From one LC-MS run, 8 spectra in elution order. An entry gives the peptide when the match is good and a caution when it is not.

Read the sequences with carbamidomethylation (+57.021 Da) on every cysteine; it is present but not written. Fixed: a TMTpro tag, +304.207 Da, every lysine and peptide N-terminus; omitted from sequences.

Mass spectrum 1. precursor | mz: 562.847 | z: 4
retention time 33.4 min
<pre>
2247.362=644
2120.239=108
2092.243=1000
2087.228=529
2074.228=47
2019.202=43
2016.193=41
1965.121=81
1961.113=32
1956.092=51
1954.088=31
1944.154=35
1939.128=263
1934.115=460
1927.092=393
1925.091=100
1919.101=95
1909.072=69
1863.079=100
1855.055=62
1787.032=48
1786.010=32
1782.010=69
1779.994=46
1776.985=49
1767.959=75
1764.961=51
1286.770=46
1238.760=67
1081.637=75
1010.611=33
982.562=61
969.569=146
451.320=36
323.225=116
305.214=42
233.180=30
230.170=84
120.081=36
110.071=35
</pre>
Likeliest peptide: GSEKPKEEK
Estimated probability: 90%
Matched peaks: [(305.214, "tag ion"), (451.320, "y1"), (1010.611, "b4"), (1238.760, "y5")]

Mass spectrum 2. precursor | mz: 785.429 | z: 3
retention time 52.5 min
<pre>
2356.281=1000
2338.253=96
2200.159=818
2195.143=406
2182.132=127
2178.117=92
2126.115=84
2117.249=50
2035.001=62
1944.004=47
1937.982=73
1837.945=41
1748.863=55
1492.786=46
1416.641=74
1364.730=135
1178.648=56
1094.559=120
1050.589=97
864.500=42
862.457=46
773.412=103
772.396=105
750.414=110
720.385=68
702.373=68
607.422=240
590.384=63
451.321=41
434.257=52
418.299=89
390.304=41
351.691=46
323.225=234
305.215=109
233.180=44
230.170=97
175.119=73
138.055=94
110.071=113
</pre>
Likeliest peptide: LTACLQGQQGAEADKR
Estimated probability: 90%
Matched peaks: [(175.119, "y1"), (305.215, "tag ion"), (390.304, "a1"), (418.299, "b1"), (590.384, "b3"), (607.422, "y2"), (750.414, "b4"), (1050.589, "y7"), (1178.648, "y8")]

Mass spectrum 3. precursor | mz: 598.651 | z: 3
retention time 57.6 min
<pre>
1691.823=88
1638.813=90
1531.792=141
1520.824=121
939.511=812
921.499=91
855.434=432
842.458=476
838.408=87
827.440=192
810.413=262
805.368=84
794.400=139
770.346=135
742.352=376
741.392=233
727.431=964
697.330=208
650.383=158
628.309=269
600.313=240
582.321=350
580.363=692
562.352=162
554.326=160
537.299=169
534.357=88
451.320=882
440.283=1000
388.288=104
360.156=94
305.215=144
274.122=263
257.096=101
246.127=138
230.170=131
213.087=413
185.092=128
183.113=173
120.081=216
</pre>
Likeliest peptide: LCYNPDFEK
Estimated probability: 99%
Matched peaks: [(120.081, "Imm-F"), (185.092, "internal PD-CO"), (213.087, "internal PD"), (305.215, "tag ion"), (360.156, "internal PDF"), (451.320, "y1"), (562.352, "y2-H2O"), (580.363, "y2"), (727.431, "y3"), (741.392, "b3"), (827.440, "a4"), (838.408, "b4-NH3"), (842.458, "y4"), (855.434, "b4"), (921.499, "y5-H2O"), (939.511, "y5")]

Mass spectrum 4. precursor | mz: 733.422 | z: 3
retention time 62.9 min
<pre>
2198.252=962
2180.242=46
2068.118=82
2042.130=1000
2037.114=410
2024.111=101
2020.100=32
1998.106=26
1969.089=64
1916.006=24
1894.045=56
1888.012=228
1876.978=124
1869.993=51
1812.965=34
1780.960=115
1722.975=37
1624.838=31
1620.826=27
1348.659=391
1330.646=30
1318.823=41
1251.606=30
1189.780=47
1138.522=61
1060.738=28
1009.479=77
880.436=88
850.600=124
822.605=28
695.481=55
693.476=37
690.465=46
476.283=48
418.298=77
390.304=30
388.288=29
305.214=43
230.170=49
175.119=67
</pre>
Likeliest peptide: LKPLEESSTETSLR
Estimated probability: 99%
Matched peaks: [(175.119, "y1"), (305.214, "tag ion"), (390.304, "a1"), (418.298, "b1"), (476.283, "y4"), (822.605, "a2"), (850.600, "b2"), (880.436, "y8"), (1009.479, "y9"), (1060.738, "b4"), (1138.522, "y10"), (1189.780, "b5"), (1251.606, "y11"), (1318.823, "b6"), (1330.646, "y12-H2O"), (1348.659, "y12"), (1722.975, "b10"), (1780.960, "y13"), (1894.045, "b12-NH3"), (2198.252, "precursor")]

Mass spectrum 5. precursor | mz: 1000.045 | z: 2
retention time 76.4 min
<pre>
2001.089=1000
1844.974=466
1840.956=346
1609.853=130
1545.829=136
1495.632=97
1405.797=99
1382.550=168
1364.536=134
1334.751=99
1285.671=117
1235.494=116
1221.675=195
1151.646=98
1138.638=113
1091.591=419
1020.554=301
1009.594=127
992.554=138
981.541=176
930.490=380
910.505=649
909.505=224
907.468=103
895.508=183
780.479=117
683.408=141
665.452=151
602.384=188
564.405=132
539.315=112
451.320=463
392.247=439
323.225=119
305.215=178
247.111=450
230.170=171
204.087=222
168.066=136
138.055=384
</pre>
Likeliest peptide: SPISCGLAPETMK
Estimated probability: 90%
Matched peaks: [(305.215, "tag ion"), (392.247, "b1"), (451.320, "y1"), (602.384, "b3"), (683.408, "y3"), (909.505, "y5")]

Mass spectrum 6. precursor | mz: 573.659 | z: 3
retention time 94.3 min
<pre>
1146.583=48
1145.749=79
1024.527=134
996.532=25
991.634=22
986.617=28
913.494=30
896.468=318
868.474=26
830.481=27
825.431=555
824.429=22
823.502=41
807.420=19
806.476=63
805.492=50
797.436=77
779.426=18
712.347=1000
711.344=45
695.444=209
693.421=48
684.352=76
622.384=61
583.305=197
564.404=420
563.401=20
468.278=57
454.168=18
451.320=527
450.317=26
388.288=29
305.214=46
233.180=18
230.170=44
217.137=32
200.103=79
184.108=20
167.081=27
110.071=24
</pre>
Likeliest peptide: YDELAQMLK
Estimated probability: 99%
Matched peaks: [(200.103, "internal AQ"), (305.214, "tag ion"), (451.320, "y1"), (468.278, "b1"), (564.404, "y2"), (583.305, "b2"), (684.352, "a3"), (695.444, "y3"), (712.347, "b3"), (797.436, "a4"), (805.492, "y4-H2O"), (806.476, "y4-NH3"), (807.420, "b4-H2O"), (823.502, "y4"), (825.431, "b4"), (868.474, "a5"), (896.468, "b5"), (996.532, "a6"), (1024.527, "b6")]

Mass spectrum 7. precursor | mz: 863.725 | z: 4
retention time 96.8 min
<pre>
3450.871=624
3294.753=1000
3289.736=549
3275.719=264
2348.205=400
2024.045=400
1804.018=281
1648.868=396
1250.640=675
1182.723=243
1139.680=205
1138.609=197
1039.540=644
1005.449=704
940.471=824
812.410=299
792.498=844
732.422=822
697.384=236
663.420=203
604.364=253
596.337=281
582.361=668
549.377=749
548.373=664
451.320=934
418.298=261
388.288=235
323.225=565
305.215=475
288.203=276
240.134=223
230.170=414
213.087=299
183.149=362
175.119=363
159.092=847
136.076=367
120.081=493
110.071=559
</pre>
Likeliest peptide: VLTLSERPLDFLDLERPPPTPQSEEIR
Estimated probability: 60%
Matched peaks: [(120.081, "Imm-F"), (175.119, "y1"), (288.203, "y2"), (305.215, "tag ion"), (1182.723, "b8-H2O"), (1250.640, "y11"), (1648.868, "y14"), (1804.018, "b13"), (2024.045, "y17")]

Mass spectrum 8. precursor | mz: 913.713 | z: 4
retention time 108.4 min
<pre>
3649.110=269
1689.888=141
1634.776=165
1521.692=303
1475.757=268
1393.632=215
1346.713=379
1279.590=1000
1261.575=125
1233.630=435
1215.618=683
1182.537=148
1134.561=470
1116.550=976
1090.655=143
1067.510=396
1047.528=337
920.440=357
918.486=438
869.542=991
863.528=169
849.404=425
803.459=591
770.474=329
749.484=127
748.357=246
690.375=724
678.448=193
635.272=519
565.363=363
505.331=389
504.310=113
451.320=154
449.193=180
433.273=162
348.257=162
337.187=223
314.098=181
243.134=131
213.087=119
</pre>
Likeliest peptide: QAGELDESVLELTSQILGANPDFATLWNCR
Estimated probability: 99%
Matched peaks: [(213.087, "internal PD"), (243.134, "internal EL"), (433.273, "b1"), (449.193, "y3"), (504.310, "b2"), (635.272, "y4"), (690.375, "b4"), (748.357, "y5"), (803.459, "b5"), (849.404, "y6"), (918.486, "b6"), (920.440, "y7"), (1047.528, "b7"), (1067.510, "y8"), (1116.550, "b8-H2O"), (1134.561, "b8"), (1182.537, "y9"), (1215.618, "b9-H2O"), (1233.630, "b9"), (1261.575, "y10-H2O"), (1279.590, "y10"), (1346.713, "b10"), (1393.632, "y11"), (1475.757, "b11"), (1521.692, "y13"), (1634.776, "y14"), (1689.888, "b13")]
Likely also present: TVPPAVPGVTFLSGGQSEEEASINLNAINK, 4+, precursor 912.75. Ions: y1 451.320, b2 505.331, y2 565.363, y3 678.448, y4 749.484, b5 770.474, y5 863.528, b6 869.542, y7 1090.655

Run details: The specimen is from Rattus norvegicus. Sample details: material: hippocampus; time: young adult (8 weeks old at start); tmt mix: ethanol gavage and water gavage rats; fraction: 6. For digestion, trypsin was used. Mass spectrometer: Q Exactive HF.